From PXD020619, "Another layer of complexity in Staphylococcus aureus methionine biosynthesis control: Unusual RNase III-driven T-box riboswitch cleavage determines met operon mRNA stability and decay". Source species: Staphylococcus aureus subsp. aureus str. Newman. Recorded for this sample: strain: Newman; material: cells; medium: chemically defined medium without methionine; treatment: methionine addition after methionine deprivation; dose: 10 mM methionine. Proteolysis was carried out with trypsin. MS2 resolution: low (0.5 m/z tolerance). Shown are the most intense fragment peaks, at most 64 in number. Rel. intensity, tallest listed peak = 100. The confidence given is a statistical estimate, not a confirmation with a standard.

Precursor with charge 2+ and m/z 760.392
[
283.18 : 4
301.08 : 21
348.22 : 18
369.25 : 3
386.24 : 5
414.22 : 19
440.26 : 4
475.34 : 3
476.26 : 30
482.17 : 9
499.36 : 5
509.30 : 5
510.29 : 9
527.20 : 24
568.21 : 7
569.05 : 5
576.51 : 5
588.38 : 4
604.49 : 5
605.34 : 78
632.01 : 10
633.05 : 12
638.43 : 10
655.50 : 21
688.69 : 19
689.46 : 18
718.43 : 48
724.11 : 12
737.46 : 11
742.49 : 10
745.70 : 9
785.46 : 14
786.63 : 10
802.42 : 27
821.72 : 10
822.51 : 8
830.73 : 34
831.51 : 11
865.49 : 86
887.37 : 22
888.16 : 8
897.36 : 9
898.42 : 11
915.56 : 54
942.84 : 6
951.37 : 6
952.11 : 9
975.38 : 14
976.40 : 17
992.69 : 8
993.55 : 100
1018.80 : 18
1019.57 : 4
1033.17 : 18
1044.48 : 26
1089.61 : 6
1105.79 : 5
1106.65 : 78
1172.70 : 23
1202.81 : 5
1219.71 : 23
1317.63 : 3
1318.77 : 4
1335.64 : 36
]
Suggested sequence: DGQILQFIEQYR(+10)
Confidence: confident, 99%
Modifications: a heavy SILAC label on R12; Monoisotopic mass: 1518.7706 Da; Explained intensity: 69%; Protein: Glutamate--tRNA ligase (gltX, A6QEI0); Position in protein: 257-268; Organism: Staphylococcus aureus; Precursor neutral mass: 1518.769 Da; Order not shown by the fragments: D1-Q3
Fragment annotation: 283.18 is b3-H2O, 301.08 is b3, 348.22 is y2, 386.24 is a4, 414.22 is b4, 476.26 is y3, 499.36 is a5, 509.30 is b5-H2O, 510.29 is b5-NH3, 527.20 is b5, 588.38 is y4-NH3, 605.34 is y4, 638.43 is b6-NH3, 655.50 is b6, 718.43 is y5, 785.46 is b7-NH3, 802.42 is b7, 865.49 is y6, 898.42 is b8-NH3, 915.56 is b8, 993.55 is y7, 1044.48 is b9, 1089.61 is y8-NH3, 1106.65 is y8, 1172.70 is b10, 1202.81 is y9-NH3, 1219.71 is y9, 1317.63 is b11-H2O, 1318.77 is b11-NH3, 1335.64 is b11